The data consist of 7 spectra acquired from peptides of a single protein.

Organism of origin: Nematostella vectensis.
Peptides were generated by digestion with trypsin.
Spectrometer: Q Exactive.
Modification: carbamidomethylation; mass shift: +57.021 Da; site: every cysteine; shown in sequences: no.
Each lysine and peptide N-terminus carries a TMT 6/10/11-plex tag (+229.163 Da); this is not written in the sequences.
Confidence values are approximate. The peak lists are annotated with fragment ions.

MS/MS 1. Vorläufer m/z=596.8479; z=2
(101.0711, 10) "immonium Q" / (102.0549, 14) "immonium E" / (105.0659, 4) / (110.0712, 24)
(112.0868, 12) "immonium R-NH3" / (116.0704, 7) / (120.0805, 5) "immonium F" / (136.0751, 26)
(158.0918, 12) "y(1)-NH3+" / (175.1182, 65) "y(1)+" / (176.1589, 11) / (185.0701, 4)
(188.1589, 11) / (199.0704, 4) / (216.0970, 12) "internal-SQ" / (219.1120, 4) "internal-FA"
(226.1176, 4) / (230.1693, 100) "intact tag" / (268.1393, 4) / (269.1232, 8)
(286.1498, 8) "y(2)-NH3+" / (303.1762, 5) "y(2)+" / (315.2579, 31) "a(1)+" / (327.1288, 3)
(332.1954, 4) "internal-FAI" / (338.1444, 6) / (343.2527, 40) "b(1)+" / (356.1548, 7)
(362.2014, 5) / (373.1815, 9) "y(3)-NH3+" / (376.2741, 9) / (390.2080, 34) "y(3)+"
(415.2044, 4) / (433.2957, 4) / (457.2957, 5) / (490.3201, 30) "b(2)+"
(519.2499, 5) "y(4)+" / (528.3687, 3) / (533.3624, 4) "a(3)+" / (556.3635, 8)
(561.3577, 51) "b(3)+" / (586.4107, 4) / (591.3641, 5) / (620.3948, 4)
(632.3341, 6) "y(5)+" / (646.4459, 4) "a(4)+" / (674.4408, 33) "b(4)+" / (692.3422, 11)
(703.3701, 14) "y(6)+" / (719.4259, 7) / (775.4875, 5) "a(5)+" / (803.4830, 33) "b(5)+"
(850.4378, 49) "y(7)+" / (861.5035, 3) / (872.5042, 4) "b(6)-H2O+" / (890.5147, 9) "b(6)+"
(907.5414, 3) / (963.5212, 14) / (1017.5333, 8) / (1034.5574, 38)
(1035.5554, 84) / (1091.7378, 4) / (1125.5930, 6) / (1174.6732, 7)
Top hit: IFAIESQR (99%)

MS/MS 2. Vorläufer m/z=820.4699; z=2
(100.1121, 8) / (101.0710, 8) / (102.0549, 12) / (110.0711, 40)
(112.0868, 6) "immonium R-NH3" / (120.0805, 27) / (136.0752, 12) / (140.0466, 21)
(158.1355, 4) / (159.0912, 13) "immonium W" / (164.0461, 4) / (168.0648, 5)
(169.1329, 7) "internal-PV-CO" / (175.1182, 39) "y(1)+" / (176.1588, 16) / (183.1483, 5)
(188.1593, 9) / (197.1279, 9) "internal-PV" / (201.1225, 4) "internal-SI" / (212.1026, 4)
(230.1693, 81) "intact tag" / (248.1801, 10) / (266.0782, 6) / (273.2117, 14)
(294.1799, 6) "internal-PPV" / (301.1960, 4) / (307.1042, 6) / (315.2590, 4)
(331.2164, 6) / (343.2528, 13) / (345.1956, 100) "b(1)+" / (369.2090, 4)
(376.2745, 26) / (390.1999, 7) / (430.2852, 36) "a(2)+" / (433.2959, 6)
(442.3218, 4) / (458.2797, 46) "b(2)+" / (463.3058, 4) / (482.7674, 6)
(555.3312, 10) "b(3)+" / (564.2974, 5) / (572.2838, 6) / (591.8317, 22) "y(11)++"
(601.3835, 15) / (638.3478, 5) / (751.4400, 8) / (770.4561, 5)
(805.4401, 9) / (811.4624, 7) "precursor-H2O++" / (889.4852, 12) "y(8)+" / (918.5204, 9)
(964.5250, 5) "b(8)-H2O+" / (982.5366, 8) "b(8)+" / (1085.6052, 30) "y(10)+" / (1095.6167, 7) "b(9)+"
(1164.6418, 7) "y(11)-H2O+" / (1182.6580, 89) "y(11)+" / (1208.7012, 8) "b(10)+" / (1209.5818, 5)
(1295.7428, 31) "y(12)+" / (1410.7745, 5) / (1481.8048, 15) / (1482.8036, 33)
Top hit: DLPPVSGSIIWAR (99%)

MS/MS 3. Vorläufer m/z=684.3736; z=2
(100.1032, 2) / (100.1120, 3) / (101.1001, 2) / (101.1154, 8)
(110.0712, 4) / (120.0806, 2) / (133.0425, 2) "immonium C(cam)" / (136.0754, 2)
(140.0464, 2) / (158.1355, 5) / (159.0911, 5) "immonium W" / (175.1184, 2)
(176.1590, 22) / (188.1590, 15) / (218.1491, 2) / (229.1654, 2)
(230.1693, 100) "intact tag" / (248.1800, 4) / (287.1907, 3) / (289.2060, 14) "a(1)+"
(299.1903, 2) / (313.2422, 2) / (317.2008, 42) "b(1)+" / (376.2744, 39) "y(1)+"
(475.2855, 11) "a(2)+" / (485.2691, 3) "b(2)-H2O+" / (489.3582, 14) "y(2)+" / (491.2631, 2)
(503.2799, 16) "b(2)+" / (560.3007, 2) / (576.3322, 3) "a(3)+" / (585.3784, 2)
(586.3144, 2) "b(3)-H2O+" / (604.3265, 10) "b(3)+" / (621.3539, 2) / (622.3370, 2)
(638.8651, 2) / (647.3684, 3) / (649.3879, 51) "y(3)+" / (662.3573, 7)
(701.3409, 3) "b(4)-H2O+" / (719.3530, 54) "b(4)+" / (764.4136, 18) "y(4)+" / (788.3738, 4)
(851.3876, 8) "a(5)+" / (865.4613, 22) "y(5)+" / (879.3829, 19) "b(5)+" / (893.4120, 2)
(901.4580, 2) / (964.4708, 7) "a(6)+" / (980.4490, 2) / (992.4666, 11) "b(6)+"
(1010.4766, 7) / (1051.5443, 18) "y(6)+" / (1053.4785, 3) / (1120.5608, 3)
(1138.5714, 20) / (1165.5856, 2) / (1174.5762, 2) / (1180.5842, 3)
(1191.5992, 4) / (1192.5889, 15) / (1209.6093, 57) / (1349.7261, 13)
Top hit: SWTDCLK (99%)

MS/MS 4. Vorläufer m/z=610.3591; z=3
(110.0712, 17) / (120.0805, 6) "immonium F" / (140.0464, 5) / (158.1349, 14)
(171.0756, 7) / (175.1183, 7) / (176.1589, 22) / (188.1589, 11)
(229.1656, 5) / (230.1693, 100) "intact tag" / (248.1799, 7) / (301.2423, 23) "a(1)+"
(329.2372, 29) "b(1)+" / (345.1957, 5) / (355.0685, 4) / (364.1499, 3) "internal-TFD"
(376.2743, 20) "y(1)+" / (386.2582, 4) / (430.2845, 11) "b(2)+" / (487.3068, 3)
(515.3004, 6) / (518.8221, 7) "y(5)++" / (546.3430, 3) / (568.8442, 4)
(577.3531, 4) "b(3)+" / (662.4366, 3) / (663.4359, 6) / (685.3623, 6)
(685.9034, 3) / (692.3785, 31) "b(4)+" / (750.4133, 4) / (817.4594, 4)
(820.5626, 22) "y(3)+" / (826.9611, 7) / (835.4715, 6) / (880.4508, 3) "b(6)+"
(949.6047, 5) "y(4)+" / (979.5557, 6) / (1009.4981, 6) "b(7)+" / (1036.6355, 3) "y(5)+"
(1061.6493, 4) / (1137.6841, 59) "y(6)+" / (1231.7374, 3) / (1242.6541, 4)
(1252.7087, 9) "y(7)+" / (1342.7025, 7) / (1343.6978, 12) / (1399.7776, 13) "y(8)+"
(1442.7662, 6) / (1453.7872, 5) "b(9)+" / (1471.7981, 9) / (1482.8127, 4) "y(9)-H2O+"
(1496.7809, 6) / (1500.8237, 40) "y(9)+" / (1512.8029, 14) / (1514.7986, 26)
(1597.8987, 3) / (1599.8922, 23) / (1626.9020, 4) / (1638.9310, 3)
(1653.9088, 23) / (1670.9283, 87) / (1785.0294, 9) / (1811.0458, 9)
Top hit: VTFDTSESKK (99%)

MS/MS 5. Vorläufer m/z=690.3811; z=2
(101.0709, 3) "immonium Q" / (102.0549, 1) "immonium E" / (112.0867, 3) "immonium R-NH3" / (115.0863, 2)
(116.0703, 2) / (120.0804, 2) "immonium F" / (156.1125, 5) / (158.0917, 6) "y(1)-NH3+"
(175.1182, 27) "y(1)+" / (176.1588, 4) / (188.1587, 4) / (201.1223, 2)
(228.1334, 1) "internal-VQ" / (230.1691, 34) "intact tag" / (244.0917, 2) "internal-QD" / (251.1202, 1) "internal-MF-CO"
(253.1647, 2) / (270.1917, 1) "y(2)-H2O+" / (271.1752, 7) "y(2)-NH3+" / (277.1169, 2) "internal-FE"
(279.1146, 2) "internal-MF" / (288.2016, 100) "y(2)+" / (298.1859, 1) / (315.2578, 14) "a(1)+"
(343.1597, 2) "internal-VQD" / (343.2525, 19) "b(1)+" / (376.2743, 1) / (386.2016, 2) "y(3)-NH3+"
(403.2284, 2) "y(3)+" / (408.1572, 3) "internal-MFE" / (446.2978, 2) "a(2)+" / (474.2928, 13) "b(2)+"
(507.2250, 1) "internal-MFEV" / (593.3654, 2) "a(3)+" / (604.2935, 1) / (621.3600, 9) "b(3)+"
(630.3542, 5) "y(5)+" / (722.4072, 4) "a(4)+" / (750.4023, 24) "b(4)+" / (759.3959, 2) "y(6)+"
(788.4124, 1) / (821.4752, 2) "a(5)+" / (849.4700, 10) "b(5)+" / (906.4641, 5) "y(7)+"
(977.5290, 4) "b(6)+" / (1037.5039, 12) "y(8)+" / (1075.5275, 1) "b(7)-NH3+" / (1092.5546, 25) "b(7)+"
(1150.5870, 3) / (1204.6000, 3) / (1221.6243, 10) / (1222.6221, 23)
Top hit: IMFEVQDLR (99%)

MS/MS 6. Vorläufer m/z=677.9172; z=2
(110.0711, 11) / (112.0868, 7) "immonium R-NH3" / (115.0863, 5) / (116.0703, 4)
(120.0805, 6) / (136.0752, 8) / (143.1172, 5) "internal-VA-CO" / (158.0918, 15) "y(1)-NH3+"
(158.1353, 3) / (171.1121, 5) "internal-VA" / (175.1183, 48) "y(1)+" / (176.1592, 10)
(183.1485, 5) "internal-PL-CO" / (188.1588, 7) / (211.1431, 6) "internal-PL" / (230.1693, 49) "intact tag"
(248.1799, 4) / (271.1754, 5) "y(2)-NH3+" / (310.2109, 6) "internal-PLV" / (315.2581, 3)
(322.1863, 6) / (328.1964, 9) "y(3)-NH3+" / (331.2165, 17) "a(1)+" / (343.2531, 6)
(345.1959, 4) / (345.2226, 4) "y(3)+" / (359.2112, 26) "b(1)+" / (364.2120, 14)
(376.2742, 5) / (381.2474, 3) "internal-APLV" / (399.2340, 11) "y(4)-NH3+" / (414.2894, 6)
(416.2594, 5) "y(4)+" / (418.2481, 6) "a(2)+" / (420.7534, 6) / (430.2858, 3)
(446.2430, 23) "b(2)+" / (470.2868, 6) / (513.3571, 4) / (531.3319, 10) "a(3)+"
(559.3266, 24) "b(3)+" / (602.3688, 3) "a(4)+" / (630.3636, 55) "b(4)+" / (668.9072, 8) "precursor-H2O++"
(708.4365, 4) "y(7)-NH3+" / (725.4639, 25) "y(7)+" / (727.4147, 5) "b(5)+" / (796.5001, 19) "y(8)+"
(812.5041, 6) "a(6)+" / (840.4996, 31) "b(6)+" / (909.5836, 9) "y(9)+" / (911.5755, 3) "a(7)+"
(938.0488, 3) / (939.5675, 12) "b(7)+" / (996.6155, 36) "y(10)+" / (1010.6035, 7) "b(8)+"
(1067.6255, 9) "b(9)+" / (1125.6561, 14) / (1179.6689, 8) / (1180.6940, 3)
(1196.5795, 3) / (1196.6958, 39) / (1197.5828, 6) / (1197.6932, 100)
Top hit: ESIAPLVAGLR (99%)

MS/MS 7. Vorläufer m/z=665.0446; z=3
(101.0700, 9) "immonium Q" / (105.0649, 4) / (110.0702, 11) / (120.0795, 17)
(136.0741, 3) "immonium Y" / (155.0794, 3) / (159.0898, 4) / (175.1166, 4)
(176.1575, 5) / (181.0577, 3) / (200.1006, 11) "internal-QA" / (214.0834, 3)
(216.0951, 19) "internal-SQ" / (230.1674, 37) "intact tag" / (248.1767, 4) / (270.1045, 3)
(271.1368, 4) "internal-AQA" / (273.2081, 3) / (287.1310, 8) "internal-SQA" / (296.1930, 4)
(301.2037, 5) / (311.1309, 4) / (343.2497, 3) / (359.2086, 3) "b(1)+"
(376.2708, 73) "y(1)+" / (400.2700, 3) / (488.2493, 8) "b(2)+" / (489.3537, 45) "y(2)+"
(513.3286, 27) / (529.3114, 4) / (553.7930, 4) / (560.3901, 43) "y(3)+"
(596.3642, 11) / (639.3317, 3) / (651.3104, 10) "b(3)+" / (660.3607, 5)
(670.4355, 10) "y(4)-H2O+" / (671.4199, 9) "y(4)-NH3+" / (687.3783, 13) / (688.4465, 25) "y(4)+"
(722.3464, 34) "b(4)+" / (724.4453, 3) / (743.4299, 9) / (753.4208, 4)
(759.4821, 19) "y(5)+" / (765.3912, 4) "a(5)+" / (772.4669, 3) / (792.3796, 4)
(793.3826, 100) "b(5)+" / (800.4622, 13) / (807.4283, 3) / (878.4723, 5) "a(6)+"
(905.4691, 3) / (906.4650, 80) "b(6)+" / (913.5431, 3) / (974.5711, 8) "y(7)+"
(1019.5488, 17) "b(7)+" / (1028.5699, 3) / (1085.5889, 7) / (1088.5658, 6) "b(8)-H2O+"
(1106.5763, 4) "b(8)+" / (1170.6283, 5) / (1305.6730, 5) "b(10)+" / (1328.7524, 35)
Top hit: EEYAALISQAQAIK (99%)

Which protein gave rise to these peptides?
Dynein heavy chain, cytoplasmic (NEMVEDRAFT_v1g241316, A7RXA1).